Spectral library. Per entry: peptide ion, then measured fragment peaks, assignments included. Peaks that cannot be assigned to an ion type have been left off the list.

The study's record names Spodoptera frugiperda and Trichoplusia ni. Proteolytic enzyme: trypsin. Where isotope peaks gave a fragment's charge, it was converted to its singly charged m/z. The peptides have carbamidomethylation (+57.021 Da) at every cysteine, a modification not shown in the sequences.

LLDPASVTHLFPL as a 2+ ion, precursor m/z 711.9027
	110.07/0.04 <Imm-H>
	120.08/0.06 <Imm-F>
	141.10/0.04 <int. PA-CO>
	169.10/0.04 <int. PA>
	185.09/0.03 <int. DP-CO>
	199.18/0.51 <a2>
	213.09/0.04 <int. DP>
	217.13/0.02 <int. FP-CO>
	223.16/0.01 <int. HL-CO>
	227.18/0.19 <b2>
	229.12/0.03 <int. LD>
	229.15/1.00 <y2>
	238.12/0.02 <int. PAS-H2O>
	239.11/0.05 <int. TH>
	245.13/0.02 <int. FP>
	251.15/0.05 <int. HL>
	256.13/0.02 <int. PAS>
	284.12/0.04 <int. DPA>
	338.18/0.02 <int. VTH>
	342.20/0.12 <b3>
	352.20/0.15 <int. THL>
	371.16/0.01 <int. DPAS>
	376.22/0.06 <y3>
	398.22/0.05 <int. HLF>
	425.21/0.04 <int. SVTH>
	451.27/0.03 <int. VTHL>
	456.25/0.02 <int. PASVT>
	499.27/0.07 <int. THLF>
	593.30/0.16 <int. PASVTH>
	626.37/0.02 <y5>
	696.39/0.01 <b7>
	727.41/0.03 <y6>
	797.44/0.01 <b8>
	906.50/0.02 <a9>
	913.51/0.02 <y8>
	916.49/0.02 <b9-H2O>
	934.50/0.05 <b9>
	984.55/0.02 <y9>
	1019.59/0.02 <a10>
	1047.58/0.06 <b10>
	1081.59/0.08 <y10>
	1194.65/0.04 <b11>
	1196.63/0.02 <y11>
Probability: 0.99

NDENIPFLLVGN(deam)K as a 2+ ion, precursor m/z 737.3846
	120.08/0.48 <Imm-F>
	129.10/0.54 <y1-H2O>
	130.09/0.53 <y1-NH3>
	147.11/0.64 <y1>
	202.08/0.20 <a2>
	213.05/0.12 <b2-NH3>
	230.08/0.77 <b2>
	244.13/0.06 <y2-H2O>
	262.14/0.18 <y2>
	319.16/0.65 <y3>
	341.11/0.11 <b3-H2O>
	342.09/0.11 <b3-NH3>
	358.21/0.85 <int. IPF>
	359.12/0.55 <b3>
	418.23/0.50 <y4>
	455.15/0.09 <b4-H2O>
	456.14/0.15 <b4-NH3>
	471.30/0.60 <int. IPFL>
	473.16/0.38 <b4>
	531.31/0.28 <y5>
	569.22/0.07 <b5-NH3>
	570.37/0.23 <int. PFLLV>
	586.25/0.14 <b5>
	644.40/0.18 <y6>
	888.52/1.00 <y8>
	1244.69/0.11 <y11>
Probability: 0.99

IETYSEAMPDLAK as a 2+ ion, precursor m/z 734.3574
	129.10/0.51 <y1-H2O>
	130.09/0.24 <y1-NH3>
	136.08/0.72 <Imm-Y>
	147.11/0.41 <y1>
	200.14/0.05 <y2-H2O>
	201.12/0.12 <y2-NH3>
	215.14/0.76 <a2>
	218.15/0.16 <y2>
	243.13/0.74 <b2>
	288.12/0.17 <int. SEA>
	326.17/0.46 <b3-H2O>
	331.23/0.23 <y3>
	344.18/0.23 <b3>
	397.21/0.18 <int. PDLA>
	543.31/1.00 <y5>
	674.36/0.25 <y6>
	745.40/0.26 <y7>
	856.42/0.05 <y8-H2O>
	874.44/0.15 <y8>
	961.47/0.47 <y9>
	1124.54/0.07 <y10>
	1225.58/0.15 <y11>
Probability: 0.99